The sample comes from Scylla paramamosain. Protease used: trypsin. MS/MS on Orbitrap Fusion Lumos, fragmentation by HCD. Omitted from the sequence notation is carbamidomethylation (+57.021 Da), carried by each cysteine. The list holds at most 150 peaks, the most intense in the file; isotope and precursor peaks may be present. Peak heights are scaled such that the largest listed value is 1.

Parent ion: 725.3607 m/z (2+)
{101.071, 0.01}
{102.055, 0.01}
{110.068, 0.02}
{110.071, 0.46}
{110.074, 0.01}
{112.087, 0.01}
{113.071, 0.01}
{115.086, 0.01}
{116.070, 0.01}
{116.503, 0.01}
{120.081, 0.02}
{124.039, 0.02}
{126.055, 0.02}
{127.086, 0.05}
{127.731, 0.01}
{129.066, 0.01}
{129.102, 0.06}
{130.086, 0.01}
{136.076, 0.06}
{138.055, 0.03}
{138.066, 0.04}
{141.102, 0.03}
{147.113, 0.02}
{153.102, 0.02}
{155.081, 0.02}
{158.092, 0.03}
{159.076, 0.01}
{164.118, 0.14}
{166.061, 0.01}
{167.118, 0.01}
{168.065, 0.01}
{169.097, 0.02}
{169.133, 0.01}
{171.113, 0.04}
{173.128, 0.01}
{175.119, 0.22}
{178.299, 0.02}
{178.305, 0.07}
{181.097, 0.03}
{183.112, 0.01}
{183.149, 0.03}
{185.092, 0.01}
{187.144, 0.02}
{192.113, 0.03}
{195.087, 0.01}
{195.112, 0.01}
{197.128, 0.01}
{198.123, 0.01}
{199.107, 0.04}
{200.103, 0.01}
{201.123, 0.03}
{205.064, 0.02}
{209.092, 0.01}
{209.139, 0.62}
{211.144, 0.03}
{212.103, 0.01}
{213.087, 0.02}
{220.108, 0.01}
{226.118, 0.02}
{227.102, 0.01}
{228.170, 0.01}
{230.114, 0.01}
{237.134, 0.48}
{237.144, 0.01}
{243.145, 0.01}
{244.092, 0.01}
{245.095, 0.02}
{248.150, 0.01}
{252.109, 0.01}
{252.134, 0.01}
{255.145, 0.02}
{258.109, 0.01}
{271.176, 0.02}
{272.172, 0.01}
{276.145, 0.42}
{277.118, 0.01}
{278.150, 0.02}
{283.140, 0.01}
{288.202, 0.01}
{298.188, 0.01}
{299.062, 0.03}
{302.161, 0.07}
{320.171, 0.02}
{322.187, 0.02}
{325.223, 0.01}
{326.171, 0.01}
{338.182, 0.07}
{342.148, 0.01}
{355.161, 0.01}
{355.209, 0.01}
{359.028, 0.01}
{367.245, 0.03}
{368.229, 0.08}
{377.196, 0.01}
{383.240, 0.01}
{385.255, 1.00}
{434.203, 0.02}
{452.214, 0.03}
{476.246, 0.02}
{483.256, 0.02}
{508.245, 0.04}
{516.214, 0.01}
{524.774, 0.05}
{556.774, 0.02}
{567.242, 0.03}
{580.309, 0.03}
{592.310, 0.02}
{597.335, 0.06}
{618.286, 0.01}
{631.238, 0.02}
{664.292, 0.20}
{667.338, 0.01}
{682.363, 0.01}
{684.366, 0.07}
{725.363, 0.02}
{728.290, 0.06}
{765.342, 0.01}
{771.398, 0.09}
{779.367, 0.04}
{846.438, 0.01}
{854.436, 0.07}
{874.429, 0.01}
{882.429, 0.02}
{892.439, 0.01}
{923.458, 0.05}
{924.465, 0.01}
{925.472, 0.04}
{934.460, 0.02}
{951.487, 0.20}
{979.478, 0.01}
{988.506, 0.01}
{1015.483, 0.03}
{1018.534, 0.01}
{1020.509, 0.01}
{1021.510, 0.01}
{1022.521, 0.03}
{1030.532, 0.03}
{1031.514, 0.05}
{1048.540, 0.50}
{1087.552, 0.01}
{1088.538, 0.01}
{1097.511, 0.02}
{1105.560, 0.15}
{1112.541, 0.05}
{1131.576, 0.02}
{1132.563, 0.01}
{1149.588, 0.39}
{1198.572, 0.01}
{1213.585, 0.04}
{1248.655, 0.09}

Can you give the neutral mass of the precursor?
1448.707 Da, i.e. (m/z − 1.00728) × 2.

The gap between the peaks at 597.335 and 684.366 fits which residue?
The residue mass of serine (S) is 87.032, which matches the gap of 87.031.

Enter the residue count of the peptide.
The peptide has 13 residues.

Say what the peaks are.
m/z 175.119: y1
m/z 288.202: y2
m/z 385.255: y3
m/z 597.335: y5
m/z 684.366: y6
m/z 771.398: y7
m/z 1015.483: y9
m/z 508.245: y9 2+
m/z 1112.541: y10
m/z 556.774: y10 2+
m/z 1213.585: y11
m/z 237.134: b2
m/z 338.182: b3
m/z 158.092: y1-NH3
m/z 271.176: y2-NH3
m/z 367.245: y3-H2O
m/z 368.229: y3-NH3
m/z 483.256: y4-NH3
m/z 580.309: y5-NH3
m/z 667.338: y6-NH3
m/z 377.196: y7-H2O 2+
m/z 854.436: y8-CH4SO
m/z 951.487: y9-CH4SO
m/z 476.246: y9-CH4SO 2+
m/z 1048.540: y10-CH4SO
m/z 524.774: y10-CH4SO 2+
m/z 1149.588: y11-CH4SO
m/z 1248.655: y12-CH4SO
m/z 320.171: b3-H2O
m/z 209.139: a2
m/z 725.363: p 2+
m/z 167.118: int(PP-CO)
m/z 171.113: int(TP-CO)
m/z 173.128: int(VT-CO)
m/z 181.097: int(TP-H2O)
m/z 183.112: int(VT-H2O)
m/z 183.149: int(PL-CO)
m/z 185.092: int(SP)
m/z 195.112: int(PP)
m/z 199.107: int(TP)
m/z 201.123: int(VT)
m/z 211.144: int(PL)
m/z 213.087: int(PD)
m/z 245.095: int(PM(ox))
m/z 326.171: int(DPL)
m/z 342.148: int(PPM(ox))
m/z 516.214: int(PPM(ox)SS)
m/z 631.238: int(PM(ox)SSPD)
m/z 110.071: imm H
m/z 112.087: imm R-NH3

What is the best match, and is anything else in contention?
* HVTPPM(ox)SSPDPLR - 0.99

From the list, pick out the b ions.
b2 and b3.

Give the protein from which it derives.
Sulfide:quinone oxidoreductase, mitochondrial (O3P69_016764, A0AAW0T2D9), residues 311 to 323.

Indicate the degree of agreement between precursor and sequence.
The mass error is -0.9 ppm, as the calculated m/z is 725.3614.